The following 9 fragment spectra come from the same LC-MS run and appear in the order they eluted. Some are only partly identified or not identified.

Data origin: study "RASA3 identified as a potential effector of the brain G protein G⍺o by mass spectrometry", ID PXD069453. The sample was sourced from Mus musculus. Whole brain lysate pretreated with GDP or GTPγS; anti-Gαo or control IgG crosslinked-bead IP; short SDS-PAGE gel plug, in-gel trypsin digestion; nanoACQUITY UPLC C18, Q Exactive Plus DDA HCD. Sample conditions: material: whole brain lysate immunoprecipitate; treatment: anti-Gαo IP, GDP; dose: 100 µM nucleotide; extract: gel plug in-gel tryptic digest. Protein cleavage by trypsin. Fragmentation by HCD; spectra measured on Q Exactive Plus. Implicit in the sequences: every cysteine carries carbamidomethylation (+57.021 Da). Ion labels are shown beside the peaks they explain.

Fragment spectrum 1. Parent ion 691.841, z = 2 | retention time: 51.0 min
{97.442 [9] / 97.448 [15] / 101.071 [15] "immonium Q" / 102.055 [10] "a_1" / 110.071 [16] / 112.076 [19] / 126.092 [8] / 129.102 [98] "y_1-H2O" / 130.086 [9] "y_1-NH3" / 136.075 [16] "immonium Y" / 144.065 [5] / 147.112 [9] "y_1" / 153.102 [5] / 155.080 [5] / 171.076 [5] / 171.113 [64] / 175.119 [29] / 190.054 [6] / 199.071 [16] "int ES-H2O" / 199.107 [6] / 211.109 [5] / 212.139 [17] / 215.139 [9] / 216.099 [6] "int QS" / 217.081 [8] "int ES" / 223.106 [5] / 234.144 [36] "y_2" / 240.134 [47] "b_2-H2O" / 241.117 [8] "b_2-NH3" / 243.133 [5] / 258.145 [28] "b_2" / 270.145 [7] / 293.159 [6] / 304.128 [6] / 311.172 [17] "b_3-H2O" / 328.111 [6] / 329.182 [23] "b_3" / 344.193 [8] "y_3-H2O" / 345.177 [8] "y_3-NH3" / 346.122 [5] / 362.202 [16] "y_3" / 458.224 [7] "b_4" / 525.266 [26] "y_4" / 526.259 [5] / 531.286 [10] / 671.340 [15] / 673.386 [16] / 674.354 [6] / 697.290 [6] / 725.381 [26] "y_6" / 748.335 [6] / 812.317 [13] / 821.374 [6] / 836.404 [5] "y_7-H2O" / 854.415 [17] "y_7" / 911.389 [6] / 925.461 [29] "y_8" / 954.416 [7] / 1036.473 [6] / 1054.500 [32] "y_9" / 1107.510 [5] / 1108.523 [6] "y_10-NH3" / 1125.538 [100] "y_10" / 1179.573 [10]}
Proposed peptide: (ac)-SKAEAESLYQSK
Probability correct: 85%
Formula: C59H95N15O23
Intensity explained: 62%
Cleavages seen: 9 of 11
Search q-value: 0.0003

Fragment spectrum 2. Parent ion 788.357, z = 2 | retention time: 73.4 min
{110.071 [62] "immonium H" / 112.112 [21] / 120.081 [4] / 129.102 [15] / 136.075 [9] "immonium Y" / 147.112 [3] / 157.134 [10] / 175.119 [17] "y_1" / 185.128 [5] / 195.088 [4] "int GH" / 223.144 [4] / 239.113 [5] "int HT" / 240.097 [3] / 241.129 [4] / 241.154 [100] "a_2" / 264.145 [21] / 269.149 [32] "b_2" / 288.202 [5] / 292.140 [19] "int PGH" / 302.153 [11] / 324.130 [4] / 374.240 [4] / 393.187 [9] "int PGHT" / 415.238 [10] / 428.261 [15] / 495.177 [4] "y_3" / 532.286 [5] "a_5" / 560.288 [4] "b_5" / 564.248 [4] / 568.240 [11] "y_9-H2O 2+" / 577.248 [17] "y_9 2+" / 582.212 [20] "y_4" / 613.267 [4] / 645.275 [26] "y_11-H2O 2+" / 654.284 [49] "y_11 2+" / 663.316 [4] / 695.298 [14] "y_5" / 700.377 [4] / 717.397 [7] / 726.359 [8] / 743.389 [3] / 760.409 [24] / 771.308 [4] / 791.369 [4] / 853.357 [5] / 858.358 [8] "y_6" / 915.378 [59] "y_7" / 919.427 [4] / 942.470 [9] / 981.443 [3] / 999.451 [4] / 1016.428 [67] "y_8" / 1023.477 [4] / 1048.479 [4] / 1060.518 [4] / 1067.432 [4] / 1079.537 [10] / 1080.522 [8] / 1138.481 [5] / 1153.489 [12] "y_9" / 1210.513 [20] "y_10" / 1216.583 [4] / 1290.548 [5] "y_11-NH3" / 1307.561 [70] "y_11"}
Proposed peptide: (+26)-ELPGHTGYLSCCR
Probability correct: 85%
Intensity explained: 70%
Cleavages seen: 10 of 12
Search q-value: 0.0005

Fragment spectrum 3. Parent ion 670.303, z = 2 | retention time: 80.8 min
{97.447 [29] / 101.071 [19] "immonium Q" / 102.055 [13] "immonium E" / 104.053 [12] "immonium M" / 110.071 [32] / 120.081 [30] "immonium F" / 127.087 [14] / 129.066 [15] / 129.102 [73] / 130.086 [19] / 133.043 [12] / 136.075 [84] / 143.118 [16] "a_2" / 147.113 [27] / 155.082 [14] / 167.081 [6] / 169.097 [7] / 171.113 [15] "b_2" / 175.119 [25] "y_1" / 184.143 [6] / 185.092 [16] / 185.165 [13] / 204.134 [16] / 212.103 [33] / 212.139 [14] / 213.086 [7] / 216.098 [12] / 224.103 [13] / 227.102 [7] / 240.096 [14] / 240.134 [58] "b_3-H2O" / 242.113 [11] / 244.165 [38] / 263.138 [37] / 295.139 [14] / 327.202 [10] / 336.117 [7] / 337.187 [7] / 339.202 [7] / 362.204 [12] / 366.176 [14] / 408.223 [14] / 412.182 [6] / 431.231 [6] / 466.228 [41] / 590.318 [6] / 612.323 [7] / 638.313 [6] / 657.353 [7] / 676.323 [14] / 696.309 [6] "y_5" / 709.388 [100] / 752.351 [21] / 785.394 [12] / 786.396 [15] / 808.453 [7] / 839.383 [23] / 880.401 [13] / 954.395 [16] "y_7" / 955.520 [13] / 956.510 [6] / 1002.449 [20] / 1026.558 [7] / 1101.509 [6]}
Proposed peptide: GISQEQ(deam)MNEFR
Probability correct: 35%

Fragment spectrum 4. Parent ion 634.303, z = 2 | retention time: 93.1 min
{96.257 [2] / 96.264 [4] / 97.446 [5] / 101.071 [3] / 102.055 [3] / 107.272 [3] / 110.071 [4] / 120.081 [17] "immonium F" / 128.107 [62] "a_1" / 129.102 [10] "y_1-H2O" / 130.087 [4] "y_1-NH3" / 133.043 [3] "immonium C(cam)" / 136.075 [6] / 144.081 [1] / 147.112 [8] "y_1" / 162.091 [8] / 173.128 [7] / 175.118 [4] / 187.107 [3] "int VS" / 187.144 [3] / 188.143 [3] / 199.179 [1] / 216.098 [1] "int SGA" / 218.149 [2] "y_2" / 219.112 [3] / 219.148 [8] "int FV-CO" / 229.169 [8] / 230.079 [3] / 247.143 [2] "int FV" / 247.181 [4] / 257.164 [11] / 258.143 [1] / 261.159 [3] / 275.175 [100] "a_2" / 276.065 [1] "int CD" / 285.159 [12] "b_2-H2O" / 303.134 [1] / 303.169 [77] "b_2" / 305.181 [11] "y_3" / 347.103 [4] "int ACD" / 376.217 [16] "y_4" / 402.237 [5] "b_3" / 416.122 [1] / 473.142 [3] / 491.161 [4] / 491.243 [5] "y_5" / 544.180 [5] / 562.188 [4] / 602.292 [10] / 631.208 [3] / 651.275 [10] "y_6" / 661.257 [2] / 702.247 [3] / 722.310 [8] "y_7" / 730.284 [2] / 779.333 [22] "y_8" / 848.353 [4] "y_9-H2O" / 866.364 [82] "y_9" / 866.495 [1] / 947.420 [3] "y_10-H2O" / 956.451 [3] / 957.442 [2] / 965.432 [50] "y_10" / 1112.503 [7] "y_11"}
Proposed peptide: (ac)-LFVSGACDASAK
Probability correct: 80%

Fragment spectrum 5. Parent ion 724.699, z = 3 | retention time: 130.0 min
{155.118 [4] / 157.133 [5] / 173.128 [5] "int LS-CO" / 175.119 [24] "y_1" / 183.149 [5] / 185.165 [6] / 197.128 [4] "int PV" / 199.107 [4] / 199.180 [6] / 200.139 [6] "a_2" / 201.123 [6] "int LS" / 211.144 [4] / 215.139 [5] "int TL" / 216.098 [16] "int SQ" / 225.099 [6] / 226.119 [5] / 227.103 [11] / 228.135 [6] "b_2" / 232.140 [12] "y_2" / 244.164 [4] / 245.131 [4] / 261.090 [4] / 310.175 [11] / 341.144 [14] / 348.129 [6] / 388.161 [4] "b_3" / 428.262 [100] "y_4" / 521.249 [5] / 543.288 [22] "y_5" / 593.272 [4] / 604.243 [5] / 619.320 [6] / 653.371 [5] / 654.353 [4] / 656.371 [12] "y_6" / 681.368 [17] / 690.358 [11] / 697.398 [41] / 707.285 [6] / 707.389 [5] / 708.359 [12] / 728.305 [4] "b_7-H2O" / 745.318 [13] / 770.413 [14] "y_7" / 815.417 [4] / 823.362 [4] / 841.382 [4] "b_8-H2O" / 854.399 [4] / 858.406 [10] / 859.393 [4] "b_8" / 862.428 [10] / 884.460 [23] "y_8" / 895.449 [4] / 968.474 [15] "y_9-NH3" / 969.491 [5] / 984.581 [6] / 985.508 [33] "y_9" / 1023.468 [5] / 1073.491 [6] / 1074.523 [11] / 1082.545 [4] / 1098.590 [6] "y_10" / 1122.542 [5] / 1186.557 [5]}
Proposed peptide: K(fo)ACADATLSQITNNIDPVGR
Probability correct: 80%
Other candidates: (fo)-KACADATLSQITNNIDPVGR [5%]
Same sequence; the site is what is uncertain.

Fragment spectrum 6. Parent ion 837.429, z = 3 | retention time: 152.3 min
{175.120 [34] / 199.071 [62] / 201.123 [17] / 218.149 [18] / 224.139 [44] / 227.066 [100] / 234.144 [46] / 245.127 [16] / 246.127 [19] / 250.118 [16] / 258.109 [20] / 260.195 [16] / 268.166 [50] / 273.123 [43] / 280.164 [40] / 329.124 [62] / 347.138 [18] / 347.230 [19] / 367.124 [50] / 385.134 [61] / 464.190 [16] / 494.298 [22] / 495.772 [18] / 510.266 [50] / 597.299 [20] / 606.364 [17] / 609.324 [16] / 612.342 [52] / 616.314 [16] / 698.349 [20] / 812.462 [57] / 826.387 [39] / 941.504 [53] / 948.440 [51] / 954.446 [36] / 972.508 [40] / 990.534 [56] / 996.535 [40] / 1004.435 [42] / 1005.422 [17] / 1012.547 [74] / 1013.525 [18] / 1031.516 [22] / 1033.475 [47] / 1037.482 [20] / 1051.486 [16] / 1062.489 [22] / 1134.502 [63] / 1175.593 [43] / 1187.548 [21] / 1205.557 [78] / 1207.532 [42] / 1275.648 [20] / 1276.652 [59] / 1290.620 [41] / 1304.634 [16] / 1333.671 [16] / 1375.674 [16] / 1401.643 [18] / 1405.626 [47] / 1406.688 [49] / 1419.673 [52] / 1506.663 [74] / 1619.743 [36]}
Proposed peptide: none found

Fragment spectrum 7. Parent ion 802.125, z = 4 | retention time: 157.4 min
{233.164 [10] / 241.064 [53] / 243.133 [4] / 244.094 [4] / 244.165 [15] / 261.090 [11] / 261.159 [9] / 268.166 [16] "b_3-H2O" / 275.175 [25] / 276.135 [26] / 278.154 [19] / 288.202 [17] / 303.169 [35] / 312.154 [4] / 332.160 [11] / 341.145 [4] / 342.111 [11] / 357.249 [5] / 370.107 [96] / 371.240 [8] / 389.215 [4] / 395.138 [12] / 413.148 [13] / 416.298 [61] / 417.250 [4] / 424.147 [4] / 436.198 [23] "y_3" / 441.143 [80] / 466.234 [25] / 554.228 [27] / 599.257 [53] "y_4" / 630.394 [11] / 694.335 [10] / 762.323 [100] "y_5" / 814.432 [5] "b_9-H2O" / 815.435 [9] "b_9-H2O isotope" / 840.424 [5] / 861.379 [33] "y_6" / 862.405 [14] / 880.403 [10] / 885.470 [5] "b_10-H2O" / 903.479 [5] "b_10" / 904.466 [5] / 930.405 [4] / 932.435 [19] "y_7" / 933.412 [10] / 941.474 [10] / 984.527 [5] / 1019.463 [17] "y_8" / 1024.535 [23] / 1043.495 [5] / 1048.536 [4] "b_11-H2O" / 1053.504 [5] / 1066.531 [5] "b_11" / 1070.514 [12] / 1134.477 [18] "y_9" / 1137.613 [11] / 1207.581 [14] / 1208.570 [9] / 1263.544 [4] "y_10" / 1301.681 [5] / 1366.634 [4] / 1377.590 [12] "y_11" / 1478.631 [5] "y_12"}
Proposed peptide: LTAVTSASTAYMELSSLTNEDSAVYYCTR with an M+1 precursor
Probability correct: 90%
Formula: C136H214N34O51S2
Intensity explained: 30%
Cleavages seen: 12 of 28
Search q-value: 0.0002

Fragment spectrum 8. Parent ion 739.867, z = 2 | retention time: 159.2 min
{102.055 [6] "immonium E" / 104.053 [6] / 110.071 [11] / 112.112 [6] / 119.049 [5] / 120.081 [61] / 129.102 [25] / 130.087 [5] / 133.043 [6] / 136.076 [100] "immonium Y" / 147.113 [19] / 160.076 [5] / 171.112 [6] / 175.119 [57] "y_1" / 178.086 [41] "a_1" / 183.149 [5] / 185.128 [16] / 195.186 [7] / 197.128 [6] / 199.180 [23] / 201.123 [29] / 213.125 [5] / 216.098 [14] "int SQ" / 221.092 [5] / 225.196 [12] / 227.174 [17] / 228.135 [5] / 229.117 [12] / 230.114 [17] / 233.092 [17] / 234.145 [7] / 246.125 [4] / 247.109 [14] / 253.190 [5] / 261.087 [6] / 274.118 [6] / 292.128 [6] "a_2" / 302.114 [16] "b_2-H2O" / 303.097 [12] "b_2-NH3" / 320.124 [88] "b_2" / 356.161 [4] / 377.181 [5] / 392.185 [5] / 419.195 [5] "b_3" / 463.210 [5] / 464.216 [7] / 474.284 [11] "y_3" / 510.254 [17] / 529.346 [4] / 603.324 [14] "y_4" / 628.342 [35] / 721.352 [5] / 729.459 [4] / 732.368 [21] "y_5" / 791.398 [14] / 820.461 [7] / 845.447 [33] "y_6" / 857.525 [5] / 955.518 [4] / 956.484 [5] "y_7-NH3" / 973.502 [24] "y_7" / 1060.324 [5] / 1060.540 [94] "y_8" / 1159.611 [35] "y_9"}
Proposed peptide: (ac)-YNVSQLEEWLR
Probability correct: 70%

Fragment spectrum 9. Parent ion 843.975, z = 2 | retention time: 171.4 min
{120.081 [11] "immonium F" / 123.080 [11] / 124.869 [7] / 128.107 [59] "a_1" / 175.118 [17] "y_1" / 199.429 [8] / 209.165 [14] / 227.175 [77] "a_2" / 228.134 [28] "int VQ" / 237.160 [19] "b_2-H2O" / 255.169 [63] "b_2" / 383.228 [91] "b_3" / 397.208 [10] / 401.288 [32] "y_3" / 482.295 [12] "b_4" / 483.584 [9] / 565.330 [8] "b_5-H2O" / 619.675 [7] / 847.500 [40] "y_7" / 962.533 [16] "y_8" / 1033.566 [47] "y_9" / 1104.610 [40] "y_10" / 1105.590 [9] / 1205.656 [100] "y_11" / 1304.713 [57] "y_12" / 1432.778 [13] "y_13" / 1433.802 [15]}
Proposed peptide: (ac)-IVQVTAADAFLDLIR
Probability correct: 80%